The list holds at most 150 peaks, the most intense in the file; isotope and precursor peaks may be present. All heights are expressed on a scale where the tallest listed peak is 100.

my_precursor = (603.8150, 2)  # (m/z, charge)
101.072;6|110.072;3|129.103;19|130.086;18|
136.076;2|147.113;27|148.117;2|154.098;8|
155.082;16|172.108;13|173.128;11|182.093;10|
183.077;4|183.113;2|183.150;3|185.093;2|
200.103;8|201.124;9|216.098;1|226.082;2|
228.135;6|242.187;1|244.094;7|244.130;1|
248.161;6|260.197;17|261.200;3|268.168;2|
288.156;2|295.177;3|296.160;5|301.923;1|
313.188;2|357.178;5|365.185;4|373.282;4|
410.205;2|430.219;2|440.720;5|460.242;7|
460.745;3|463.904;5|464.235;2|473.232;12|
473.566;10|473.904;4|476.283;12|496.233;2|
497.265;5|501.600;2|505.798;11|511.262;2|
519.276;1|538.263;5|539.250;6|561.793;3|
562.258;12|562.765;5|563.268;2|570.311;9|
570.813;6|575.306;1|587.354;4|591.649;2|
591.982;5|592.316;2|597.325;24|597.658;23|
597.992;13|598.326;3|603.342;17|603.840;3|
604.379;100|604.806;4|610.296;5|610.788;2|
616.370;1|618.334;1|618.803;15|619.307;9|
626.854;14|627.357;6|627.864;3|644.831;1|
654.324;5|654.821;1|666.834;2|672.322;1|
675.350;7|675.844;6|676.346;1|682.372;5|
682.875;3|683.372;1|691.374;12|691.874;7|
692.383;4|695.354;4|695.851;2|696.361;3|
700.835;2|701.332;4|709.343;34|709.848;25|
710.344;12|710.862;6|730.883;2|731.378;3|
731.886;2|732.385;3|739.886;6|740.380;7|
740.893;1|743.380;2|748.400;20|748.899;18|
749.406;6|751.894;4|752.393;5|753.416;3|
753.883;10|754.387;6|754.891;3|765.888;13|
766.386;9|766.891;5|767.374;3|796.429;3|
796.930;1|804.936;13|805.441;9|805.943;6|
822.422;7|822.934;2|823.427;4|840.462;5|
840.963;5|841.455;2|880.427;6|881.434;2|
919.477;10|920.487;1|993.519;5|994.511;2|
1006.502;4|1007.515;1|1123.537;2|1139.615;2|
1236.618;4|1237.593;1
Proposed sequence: SLSPLSGTTDTK (0.99)
Modified residues: none
Mass error: +1.2 ppm
Bonds covered: 7 of 11
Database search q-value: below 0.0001
Taxon: Mus musculus
Order taken from the database: S1-L2, S6-T8, T9-D10
Peak annotations: y1-H2O at 129.103, y1-NH3 at 130.086, y1 at 147.113, y1+i at 148.117, a2 at 173.128, b2-H2O at 183.113, b2 at 201.124, y2 at 248.161, b3 at 288.156, y9^2 at 460.242, y9^2+i at 460.745, y4 at 464.235, y7 at 709.343, y7+i at 710.344, y8 at 822.422, y8+i at 823.427, y9 at 919.477, y9+i at 920.487, y10 at 1006.502, y10+i at 1007.515
Another precursor seems to contribute: QALNEIETRHNEIIK, charge 3, m/z 603.33; its peaks: b2 at 200.103, y2 at 260.197, b3 at 313.188, y3 at 373.282, y5 at 616.370, y9 at 1139.615

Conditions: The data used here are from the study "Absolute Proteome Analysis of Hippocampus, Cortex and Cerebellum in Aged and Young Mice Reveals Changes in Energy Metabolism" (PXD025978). Sampled organism(s): Mus musculus. Sample conditions: strain: C57BL/10J; extract: SDS lysate, MED FASP LysC and trypsin digest. The sample was digested using trypsin. Setup: Q Exactive HF, HCD.